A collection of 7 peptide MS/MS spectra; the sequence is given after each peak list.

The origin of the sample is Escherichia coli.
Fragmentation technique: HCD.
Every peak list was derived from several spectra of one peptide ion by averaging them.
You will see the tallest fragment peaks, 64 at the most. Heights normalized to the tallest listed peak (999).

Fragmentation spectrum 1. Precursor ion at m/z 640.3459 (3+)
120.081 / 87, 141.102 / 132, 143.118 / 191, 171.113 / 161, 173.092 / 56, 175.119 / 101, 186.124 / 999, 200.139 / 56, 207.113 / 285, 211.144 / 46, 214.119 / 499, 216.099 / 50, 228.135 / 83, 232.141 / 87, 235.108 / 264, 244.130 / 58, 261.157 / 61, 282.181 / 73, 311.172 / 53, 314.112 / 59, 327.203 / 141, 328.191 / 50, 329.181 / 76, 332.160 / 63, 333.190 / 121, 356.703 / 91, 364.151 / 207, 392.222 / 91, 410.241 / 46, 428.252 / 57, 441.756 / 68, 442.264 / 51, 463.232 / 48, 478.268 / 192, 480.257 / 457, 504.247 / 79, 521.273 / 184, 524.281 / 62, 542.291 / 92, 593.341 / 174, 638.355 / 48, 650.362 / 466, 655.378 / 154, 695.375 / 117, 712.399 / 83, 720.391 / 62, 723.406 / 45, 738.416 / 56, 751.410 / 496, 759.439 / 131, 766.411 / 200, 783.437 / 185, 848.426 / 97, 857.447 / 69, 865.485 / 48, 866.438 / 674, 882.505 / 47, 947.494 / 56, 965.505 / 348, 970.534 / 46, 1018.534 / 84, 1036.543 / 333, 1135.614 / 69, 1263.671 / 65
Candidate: [Carboxymethyl]-GVLTNLGAVAVDTGIFTGR [high]
Mods: carboxymethylation on the N-terminus; Residues the ladder does not order: G1-L3, T4-L6, G7-A8
Ion assignments:
120.081 / 87 Imm-F, 141.102 / 132 n/a, 143.118 / 191 internal-LG-CO, 171.113 / 161 internal-LG, 173.092 / 56 n/a, 175.119 / 101 y1, 186.124 / 999 n/a, 200.139 / 56 internal-NL-CO, 207.113 / 285 n/a, 211.144 / 46 n/a, 214.119 / 499 n/a, 216.099 / 50 internal-TN, 228.135 / 83 internal-NL, 232.141 / 87 y2, 235.108 / 264 n/a, 244.130 / 58 n/a, 261.157 / 61 internal-IF, 282.181 / 73 n/a, 311.172 / 53 internal-LTN-H2O, 314.112 / 59 n/a, 327.203 / 141 n/a, 328.191 / 50 b3, 329.181 / 76 internal-LTN, 332.160 / 63 n/a, 333.190 / 121 y3, 356.703 / 91 n/a, 364.151 / 207 n/a, 392.222 / 91 n/a, 410.241 / 46 n/a, 428.252 / 57 internal-VLTN, 441.756 / 68 n/a, 442.264 / 51 internal-LTNL, 463.232 / 48 y4-NH3, 478.268 / 192 n/a, 480.257 / 457 y4, 504.247 / 79 n/a, 521.273 / 184 n/a, 524.281 / 62 n/a, 542.291 / 92 n/a, 593.341 / 174 y5, 638.355 / 48 b6-H2O, 650.362 / 466 y6, 655.378 / 154 n/a, 695.375 / 117 b7-H2O, 712.399 / 83 n/a, 720.391 / 62 n/a, 723.406 / 45 n/a, 738.416 / 56 n/a, 751.410 / 496 y7, 759.439 / 131 n/a, 766.411 / 200 b8-H2O, 783.437 / 185 n/a, 848.426 / 97 y8-H2O, 857.447 / 69 n/a, 865.485 / 48 b9-H2O, 866.438 / 674 y8, 882.505 / 47 n/a, 947.494 / 56 y9-H2O, 965.505 / 348 y9, 970.534 / 46 n/a, 1018.534 / 84 y10-H2O, 1036.543 / 333 y10, 1135.614 / 69 y11, 1263.671 / 65 y13

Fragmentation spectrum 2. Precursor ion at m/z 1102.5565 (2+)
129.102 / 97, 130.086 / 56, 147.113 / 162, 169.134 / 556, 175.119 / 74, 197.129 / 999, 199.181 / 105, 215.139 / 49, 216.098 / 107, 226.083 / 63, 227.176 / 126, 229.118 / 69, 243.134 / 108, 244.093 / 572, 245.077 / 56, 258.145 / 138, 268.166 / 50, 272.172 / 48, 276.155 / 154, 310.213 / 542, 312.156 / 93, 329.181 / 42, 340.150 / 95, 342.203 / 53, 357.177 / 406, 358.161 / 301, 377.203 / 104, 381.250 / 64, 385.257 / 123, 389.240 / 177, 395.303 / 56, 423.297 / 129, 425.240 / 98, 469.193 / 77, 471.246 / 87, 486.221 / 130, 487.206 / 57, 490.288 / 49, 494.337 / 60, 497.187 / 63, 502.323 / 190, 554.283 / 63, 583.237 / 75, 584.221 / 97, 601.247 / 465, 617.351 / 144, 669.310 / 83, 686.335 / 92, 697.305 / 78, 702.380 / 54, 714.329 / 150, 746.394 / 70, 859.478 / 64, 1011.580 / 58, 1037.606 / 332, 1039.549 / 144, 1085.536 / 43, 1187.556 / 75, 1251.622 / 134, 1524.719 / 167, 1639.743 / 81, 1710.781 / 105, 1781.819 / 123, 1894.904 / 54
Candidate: PVILAADGSEPDLSQQALTEK, carrying a sodium ion in place of a proton (+21.982 Da) at an undetermined site [high]
Ion assignments:
129.102 / 97 y1-H2O, 130.086 / 56 y1-NH3, 147.113 / 162 y1, 169.134 / 556 a2, 175.119 / 74 n/a, 197.129 / 999 b2, 199.181 / 105 n/a, 215.139 / 49 n/a, 216.098 / 107 n/a, 226.083 / 63 n/a, 227.176 / 126 n/a, 229.118 / 69 n/a, 243.134 / 108 n/a, 244.093 / 572 internal-ADG, 245.077 / 56 n/a, 258.145 / 138 y2-H2O, 268.166 / 50 n/a, 272.172 / 48 n/a, 276.155 / 154 y2, 310.213 / 542 b3, 312.156 / 93 n/a, 329.181 / 42 internal-LSQ, 340.150 / 95 n/a, 342.203 / 53 n/a, 357.177 / 406 n/a, 358.161 / 301 n/a, 377.203 / 104 y3, 381.250 / 64 n/a, 385.257 / 123 n/a, 389.240 / 177 n/a, 395.303 / 56 a4, 423.297 / 129 b4, 425.240 / 98 n/a, 469.193 / 77 n/a, 471.246 / 87 n/a, 486.221 / 130 n/a, 487.206 / 57 n/a, 490.288 / 49 y4, 494.337 / 60 b5, 497.187 / 63 n/a, 502.323 / 190 n/a, 554.283 / 63 n/a, 583.237 / 75 n/a, 584.221 / 97 n/a, 601.247 / 465 n/a, 617.351 / 144 n/a, 669.310 / 83 n/a, 686.335 / 92 n/a, 697.305 / 78 n/a, 702.380 / 54 n/a, 714.329 / 150 n/a, 746.394 / 70 n/a, 859.478 / 64 n/a, 1011.580 / 58 n/a, 1037.606 / 332 n/a, 1039.549 / 144 n/a, 1085.536 / 43 n/a, 1187.556 / 75 b12, 1251.622 / 134 y11, 1524.719 / 167 y14, 1639.743 / 81 y15, 1710.781 / 105 y16, 1781.819 / 123 y17, 1894.904 / 54 y18

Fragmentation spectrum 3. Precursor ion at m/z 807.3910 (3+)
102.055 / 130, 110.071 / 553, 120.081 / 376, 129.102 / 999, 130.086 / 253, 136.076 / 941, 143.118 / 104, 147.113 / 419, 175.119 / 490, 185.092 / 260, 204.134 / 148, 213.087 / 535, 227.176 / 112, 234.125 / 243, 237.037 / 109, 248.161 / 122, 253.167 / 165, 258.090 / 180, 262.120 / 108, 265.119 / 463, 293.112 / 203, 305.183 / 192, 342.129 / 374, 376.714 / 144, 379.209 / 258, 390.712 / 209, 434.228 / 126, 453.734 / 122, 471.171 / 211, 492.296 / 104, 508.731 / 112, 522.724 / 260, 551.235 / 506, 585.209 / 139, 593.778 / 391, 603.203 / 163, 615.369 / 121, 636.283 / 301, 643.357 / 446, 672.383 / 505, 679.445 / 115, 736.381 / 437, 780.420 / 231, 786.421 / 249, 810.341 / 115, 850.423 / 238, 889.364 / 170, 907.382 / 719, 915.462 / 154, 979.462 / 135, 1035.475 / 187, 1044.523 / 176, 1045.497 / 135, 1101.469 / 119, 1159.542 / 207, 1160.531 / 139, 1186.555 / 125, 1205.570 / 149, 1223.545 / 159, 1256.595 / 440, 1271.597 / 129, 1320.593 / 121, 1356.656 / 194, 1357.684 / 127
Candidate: IRFPEHC[Hex]GIGIKPC[Carbamidomethyl]SEEGTK [high]
Mods: a hexose on C7 and carbamidomethylation on C14; Residues the ladder does not order: I1-E5, G8-I9, G10-I11, C14-E16
Ion assignments:
102.055 / 130 Imm-E, 110.071 / 553 Imm-H, 120.081 / 376 Imm-F, 129.102 / 999 y1-H2O, 130.086 / 253 y1-NH3, 136.076 / 941 n/a, 143.118 / 104 n/a, 147.113 / 419 y1, 175.119 / 490 n/a, 185.092 / 260 n/a, 204.134 / 148 n/a, 213.087 / 535 n/a, 227.176 / 112 n/a, 234.125 / 243 n/a, 237.037 / 109 n/a, 248.161 / 122 y2, 253.167 / 165 b2-NH3, 258.090 / 180 n/a, 262.120 / 108 n/a, 265.119 / 463 n/a, 293.112 / 203 n/a, 305.183 / 192 y3, 342.129 / 374 n/a, 376.714 / 144 n/a, 379.209 / 258 n/a, 390.712 / 209 b6++, 434.228 / 126 y4, 453.734 / 122 n/a, 471.171 / 211 n/a, 492.296 / 104 n/a, 508.731 / 112 n/a, 522.724 / 260 n/a, 551.235 / 506 n/a, 585.209 / 139 n/a, 593.778 / 391 n/a, 603.203 / 163 internal-PC[Carbamidomethyl]SEE, 615.369 / 121 a5, 636.283 / 301 n/a, 643.357 / 446 b5, 672.383 / 505 n/a, 679.445 / 115 n/a, 736.381 / 437 n/a, 780.420 / 231 b6, 786.421 / 249 n/a, 810.341 / 115 y7, 850.423 / 238 n/a, 889.364 / 170 y8-H2O, 907.382 / 719 y8, 915.462 / 154 n/a, 979.462 / 135 n/a, 1035.475 / 187 y9, 1044.523 / 176 n/a, 1045.497 / 135 b7, 1101.469 / 119 n/a, 1159.542 / 207 n/a, 1160.531 / 139 n/a, 1186.555 / 125 n/a, 1205.570 / 149 y11, 1223.545 / 159 n/a, 1256.595 / 440 n/a, 1271.597 / 129 n/a, 1320.593 / 121 n/a, 1356.656 / 194 n/a, 1357.684 / 127 y13-H2O

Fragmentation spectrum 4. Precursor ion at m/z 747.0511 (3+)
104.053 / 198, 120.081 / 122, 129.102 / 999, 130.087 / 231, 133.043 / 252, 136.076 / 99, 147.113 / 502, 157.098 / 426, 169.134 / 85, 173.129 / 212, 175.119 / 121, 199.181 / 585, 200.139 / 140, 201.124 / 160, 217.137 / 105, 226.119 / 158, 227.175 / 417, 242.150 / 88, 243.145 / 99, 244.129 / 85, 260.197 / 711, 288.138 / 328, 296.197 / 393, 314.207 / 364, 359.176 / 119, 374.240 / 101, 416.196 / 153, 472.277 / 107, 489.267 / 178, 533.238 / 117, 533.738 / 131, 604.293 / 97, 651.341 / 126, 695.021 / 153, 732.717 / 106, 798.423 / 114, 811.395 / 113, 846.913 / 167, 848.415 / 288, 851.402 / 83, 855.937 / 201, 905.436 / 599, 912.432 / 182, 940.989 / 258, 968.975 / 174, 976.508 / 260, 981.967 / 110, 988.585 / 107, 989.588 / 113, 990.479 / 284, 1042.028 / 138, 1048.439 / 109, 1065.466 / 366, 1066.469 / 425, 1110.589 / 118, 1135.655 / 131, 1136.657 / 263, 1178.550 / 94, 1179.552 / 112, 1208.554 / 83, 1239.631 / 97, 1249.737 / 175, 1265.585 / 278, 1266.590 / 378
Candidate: [Carbamyl]-IMAGIDKDIEGEARPQPDIK [high]
Mods: carbamylation on the N-terminus; Residues the ladder does not order: K7-I9, G11-Q16, P17-D18
Ion assignments:
104.053 / 198 Imm-M, 120.081 / 122 n/a, 129.102 / 999 a1, 130.087 / 231 y1-NH3, 133.043 / 252 n/a, 136.076 / 99 n/a, 147.113 / 502 y1, 157.098 / 426 b1, 169.134 / 85 n/a, 173.129 / 212 n/a, 175.119 / 121 n/a, 199.181 / 585 n/a, 200.139 / 140 n/a, 201.124 / 160 n/a, 217.137 / 105 n/a, 226.119 / 158 n/a, 227.175 / 417 n/a, 242.150 / 88 internal-AGI, 243.145 / 99 n/a, 244.129 / 85 n/a, 260.197 / 711 y2, 288.138 / 328 b2, 296.197 / 393 n/a, 314.207 / 364 n/a, 359.176 / 119 b3, 374.240 / 101 n/a, 416.196 / 153 b4, 472.277 / 107 y4, 489.267 / 178 n/a, 533.238 / 117 n/a, 533.738 / 131 n/a, 604.293 / 97 n/a, 651.341 / 126 y18+++, 695.021 / 153 y19+++, 732.717 / 106 n/a, 798.423 / 114 y14++, 811.395 / 113 n/a, 846.913 / 167 n/a, 848.415 / 288 n/a, 851.402 / 83 n/a, 855.937 / 201 y15++, 905.436 / 599 n/a, 912.432 / 182 n/a, 940.989 / 258 y17++, 968.975 / 174 n/a, 976.508 / 260 y18++, 981.967 / 110 b18-NH3++, 988.585 / 107 n/a, 989.588 / 113 n/a, 990.479 / 284 b18++, 1042.028 / 138 y19++, 1048.439 / 109 n/a, 1065.466 / 366 n/a, 1066.469 / 425 n/a, 1110.589 / 118 y10, 1135.655 / 131 n/a, 1136.657 / 263 n/a, 1178.550 / 94 n/a, 1179.552 / 112 n/a, 1208.554 / 83 n/a, 1239.631 / 97 y11, 1249.737 / 175 n/a, 1265.585 / 278 n/a, 1266.590 / 378 n/a

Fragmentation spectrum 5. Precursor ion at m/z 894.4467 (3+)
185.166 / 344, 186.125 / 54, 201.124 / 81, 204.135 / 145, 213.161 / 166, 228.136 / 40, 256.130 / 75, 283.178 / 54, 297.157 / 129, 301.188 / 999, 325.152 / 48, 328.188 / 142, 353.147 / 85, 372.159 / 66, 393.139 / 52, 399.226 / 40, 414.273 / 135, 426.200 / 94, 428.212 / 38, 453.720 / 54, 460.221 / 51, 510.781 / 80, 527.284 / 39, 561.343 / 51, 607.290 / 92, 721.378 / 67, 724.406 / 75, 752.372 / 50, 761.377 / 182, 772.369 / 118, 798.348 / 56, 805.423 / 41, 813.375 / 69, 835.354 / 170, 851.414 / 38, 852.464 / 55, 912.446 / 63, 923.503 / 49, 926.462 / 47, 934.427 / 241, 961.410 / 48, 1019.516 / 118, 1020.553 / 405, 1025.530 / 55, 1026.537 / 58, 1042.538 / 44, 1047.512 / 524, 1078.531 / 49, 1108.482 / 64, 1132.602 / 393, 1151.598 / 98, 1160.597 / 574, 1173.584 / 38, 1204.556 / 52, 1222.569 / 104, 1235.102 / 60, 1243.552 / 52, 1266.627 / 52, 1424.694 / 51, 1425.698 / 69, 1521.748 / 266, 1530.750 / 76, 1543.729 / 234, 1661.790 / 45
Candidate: IVDAQGNDVLIPGTDMPAQYFLPGK plus a sodium ion in place of a proton (+21.982 Da), site not determined [high]
Ion assignments:
185.166 / 344 a2, 186.125 / 54 y2-H2O, 201.124 / 81 n/a, 204.135 / 145 y2, 213.161 / 166 b2, 228.136 / 40 n/a, 256.130 / 75 internal-PGT, 283.178 / 54 y3-H2O, 297.157 / 129 internal-PAQ, 301.188 / 999 y3, 325.152 / 48 n/a, 328.188 / 142 b3, 353.147 / 85 n/a, 372.159 / 66 n/a, 393.139 / 52 n/a, 399.226 / 40 b4, 414.273 / 135 y4, 426.200 / 94 n/a, 428.212 / 38 n/a, 453.720 / 54 n/a, 460.221 / 51 internal-PAQY, 510.781 / 80 y9++, 527.284 / 39 b5, 561.343 / 51 y5, 607.290 / 92 internal-PAQYF, 721.378 / 67 n/a, 724.406 / 75 y6, 752.372 / 50 y14-H2O++, 761.377 / 182 y14++, 772.369 / 118 n/a, 798.348 / 56 n/a, 805.423 / 41 n/a, 813.375 / 69 n/a, 835.354 / 170 b8, 851.414 / 38 n/a, 852.464 / 55 y7, 912.446 / 63 n/a, 923.503 / 49 y8, 926.462 / 47 n/a, 934.427 / 241 b9, 961.410 / 48 n/a, 1019.516 / 118 a10, 1020.553 / 405 y9, 1025.530 / 55 n/a, 1026.537 / 58 n/a, 1042.538 / 44 n/a, 1047.512 / 524 b10, 1078.531 / 49 n/a, 1108.482 / 64 n/a, 1132.602 / 393 a11, 1151.598 / 98 y10, 1160.597 / 574 b11, 1173.584 / 38 n/a, 1204.556 / 52 n/a, 1222.569 / 104 n/a, 1235.102 / 60 y23++, 1243.552 / 52 n/a, 1266.627 / 52 y11, 1424.694 / 51 y13, 1425.698 / 69 y13 M+1, 1521.748 / 266 y14, 1530.750 / 76 b15, 1543.729 / 234 n/a, 1661.790 / 45 b16

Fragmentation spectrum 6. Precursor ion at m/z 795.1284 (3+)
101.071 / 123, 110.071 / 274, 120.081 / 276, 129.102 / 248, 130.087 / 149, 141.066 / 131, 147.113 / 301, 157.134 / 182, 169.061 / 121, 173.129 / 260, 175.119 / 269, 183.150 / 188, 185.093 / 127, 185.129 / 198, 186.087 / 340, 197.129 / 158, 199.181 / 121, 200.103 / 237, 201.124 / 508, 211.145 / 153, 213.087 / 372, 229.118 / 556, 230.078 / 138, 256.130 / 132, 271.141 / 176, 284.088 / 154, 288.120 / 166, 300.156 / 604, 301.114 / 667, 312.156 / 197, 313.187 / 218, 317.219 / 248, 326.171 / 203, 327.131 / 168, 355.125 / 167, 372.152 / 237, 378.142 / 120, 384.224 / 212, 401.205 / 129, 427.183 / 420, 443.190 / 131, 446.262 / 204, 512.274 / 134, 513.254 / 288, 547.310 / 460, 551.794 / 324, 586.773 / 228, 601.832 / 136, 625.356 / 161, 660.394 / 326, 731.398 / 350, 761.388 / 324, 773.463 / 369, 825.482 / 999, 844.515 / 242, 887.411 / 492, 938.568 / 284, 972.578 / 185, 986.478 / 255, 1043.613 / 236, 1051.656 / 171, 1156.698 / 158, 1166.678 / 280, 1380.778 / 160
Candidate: LPLNAQRLPDVDLLPELITPR [fairly high]
Mods: none; Residues the ladder does not order: L1-P2, L3-P9, D10-V11, P15-P20
Ion assignments:
101.071 / 123 Imm-Q, 110.071 / 274 n/a, 120.081 / 276 n/a, 129.102 / 248 n/a, 130.087 / 149 n/a, 141.066 / 131 n/a, 147.113 / 301 n/a, 157.134 / 182 n/a, 169.061 / 121 n/a, 173.129 / 260 n/a, 175.119 / 269 y1, 183.150 / 188 a2, 185.093 / 127 n/a, 185.129 / 198 n/a, 186.087 / 340 n/a, 197.129 / 158 n/a, 199.181 / 121 n/a, 200.103 / 237 n/a, 201.124 / 508 n/a, 211.145 / 153 b2, 213.087 / 372 n/a, 229.118 / 556 n/a, 230.078 / 138 n/a, 256.130 / 132 n/a, 271.141 / 176 n/a, 284.088 / 154 n/a, 288.120 / 166 n/a, 300.156 / 604 n/a, 301.114 / 667 n/a, 312.156 / 197 n/a, 313.187 / 218 n/a, 317.219 / 248 n/a, 326.171 / 203 n/a, 327.131 / 168 n/a, 355.125 / 167 n/a, 372.152 / 237 n/a, 378.142 / 120 n/a, 384.224 / 212 n/a, 401.205 / 129 n/a, 427.183 / 420 n/a, 443.190 / 131 n/a, 446.262 / 204 n/a, 512.274 / 134 n/a, 513.254 / 288 n/a, 547.310 / 460 n/a, 551.794 / 324 n/a, 586.773 / 228 n/a, 601.832 / 136 n/a, 625.356 / 161 n/a, 660.394 / 326 n/a, 731.398 / 350 n/a, 761.388 / 324 n/a, 773.463 / 369 n/a, 825.482 / 999 y7, 844.515 / 242 n/a, 887.411 / 492 n/a, 938.568 / 284 y8, 972.578 / 185 n/a, 986.478 / 255 n/a, 1043.613 / 236 n/a, 1051.656 / 171 y9, 1156.698 / 158 n/a, 1166.678 / 280 y10, 1380.778 / 160 y12

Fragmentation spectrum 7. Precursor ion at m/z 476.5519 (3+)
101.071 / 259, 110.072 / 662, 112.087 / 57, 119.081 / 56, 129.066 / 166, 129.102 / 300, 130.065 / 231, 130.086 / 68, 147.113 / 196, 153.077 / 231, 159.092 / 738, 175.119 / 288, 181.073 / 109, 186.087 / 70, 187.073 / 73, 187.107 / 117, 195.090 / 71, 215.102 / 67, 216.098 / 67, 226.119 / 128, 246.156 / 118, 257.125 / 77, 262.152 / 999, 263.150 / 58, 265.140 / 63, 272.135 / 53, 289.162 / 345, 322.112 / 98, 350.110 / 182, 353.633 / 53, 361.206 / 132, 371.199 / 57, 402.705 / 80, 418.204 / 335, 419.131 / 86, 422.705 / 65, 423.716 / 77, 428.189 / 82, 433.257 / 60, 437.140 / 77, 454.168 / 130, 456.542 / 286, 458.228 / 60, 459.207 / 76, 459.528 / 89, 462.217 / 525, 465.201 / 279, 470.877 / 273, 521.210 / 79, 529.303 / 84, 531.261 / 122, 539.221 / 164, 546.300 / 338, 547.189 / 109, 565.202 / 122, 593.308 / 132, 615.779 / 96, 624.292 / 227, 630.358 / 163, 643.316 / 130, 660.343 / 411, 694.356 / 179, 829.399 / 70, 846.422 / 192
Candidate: [Carbamyl]-HGESQWNKENR [high]
Mods: carbamylation on the N-terminus; Residues the ladder does not order: G2-E3
Ion assignments:
101.071 / 259 Imm-Q, 110.072 / 662 Imm-H, 112.087 / 57 Imm-R-NH3, 119.081 / 56 n/a, 129.066 / 166 n/a, 129.102 / 300 n/a, 130.065 / 231 n/a, 130.086 / 68 n/a, 147.113 / 196 n/a, 153.077 / 231 a1, 159.092 / 738 Imm-W, 175.119 / 288 y1, 181.073 / 109 b1, 186.087 / 70 n/a, 187.073 / 73 internal-GE, 187.107 / 117 n/a, 195.090 / 71 n/a, 215.102 / 67 n/a, 216.098 / 67 internal-SQ, 226.119 / 128 n/a, 246.156 / 118 n/a, 257.125 / 77 n/a, 262.152 / 999 n/a, 263.150 / 58 n/a, 265.140 / 63 y4-NH3++, 272.135 / 53 y2-NH3, 289.162 / 345 y2, 322.112 / 98 n/a, 350.110 / 182 n/a, 353.633 / 53 n/a, 361.206 / 132 n/a, 371.199 / 57 n/a, 402.705 / 80 n/a, 418.204 / 335 y3, 419.131 / 86 n/a, 422.705 / 65 n/a, 423.716 / 77 y6++, 428.189 / 82 n/a, 433.257 / 60 n/a, 437.140 / 77 n/a, 454.168 / 130 b4, 456.542 / 286 n/a, 458.228 / 60 n/a, 459.207 / 76 n/a, 459.528 / 89 n/a, 462.217 / 525 n/a, 465.201 / 279 n/a, 470.877 / 273 prec-NH3+++, 521.210 / 79 n/a, 529.303 / 84 n/a, 531.261 / 122 y8++, 539.221 / 164 n/a, 546.300 / 338 y4, 547.189 / 109 n/a, 565.202 / 122 b5-NH3, 593.308 / 132 n/a, 615.779 / 96 y10-NH3++, 624.292 / 227 y10++, 630.358 / 163 n/a, 643.316 / 130 y5-NH3, 660.343 / 411 y5, 694.356 / 179 n/a, 829.399 / 70 y6-NH3, 846.422 / 192 y6